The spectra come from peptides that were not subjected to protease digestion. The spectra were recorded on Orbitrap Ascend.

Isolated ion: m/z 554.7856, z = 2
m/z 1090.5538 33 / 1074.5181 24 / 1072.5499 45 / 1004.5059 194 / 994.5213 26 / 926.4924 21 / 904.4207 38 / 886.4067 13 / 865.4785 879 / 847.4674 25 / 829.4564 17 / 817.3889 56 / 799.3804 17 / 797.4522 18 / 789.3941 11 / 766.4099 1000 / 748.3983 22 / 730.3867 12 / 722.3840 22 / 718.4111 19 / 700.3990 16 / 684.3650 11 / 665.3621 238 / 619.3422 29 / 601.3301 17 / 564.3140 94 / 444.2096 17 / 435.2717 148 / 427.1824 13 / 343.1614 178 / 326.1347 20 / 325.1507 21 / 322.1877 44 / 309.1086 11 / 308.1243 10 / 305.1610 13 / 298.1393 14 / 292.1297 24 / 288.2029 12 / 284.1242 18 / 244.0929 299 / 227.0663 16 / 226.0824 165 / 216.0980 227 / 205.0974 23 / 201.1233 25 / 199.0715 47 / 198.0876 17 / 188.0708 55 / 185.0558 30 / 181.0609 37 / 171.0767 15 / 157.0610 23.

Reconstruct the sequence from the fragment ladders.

From precursor m/z 554.7856 and charge 2+, the neutral mass comes to 1107.557 Da.

Stepping through the y ions from the C-terminus, beginning from water plus a proton (19.018):
y2 322.1877: +303.1699 = a gap consistent with F + R
y3 435.2717: +113.0840 = L/I
y4 564.3140: +129.0423 = E
y5 665.3621: +101.0481 = T
y6 766.4099: +101.0478 = T
y7 865.4785: +99.0686 = V
y8 994.5213: +129.0428 = E
End of the y ladder to MH+: 114.04 = N

b ions, from the N-terminus, starting at a proton (1.007):
b2 244.0929: +243.0856 = a gap consistent with D + Q, or E + N, or G + W
b3 343.1614: +99.0685 = V
b4 444.2096: +101.0482 = T

What the steps support is NEVTTEL{303.1699}; they leave the rest open. Each L may be isoleucine.

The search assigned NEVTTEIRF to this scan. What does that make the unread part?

RF accounts for the 303.1699 gap (calc. 303.170).
Total: 1107.556 Da calculated, 1107.557 Da from the precursor.

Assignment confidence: high, 99%
What each peak is: 322.1877 (y2); 435.2717 (y3); 564.3140 (y4); 665.3621 (y5); 766.4099 (y6); 865.4785 (y7); 994.5213 (y8); 244.0929 (b2); 343.1614 (b3); 444.2096 (b4); 305.1610 (y2-NH3); 748.3983 (y6-H2O); 847.4674 (y7-H2O); 226.0824 (b2-H2O); 227.0663 (b2-NH3); 325.1507 (b3-H2O); 326.1347 (b3-NH3); 427.1824 (b4-NH3); 216.0980 (a2); 201.1233 (VT internal)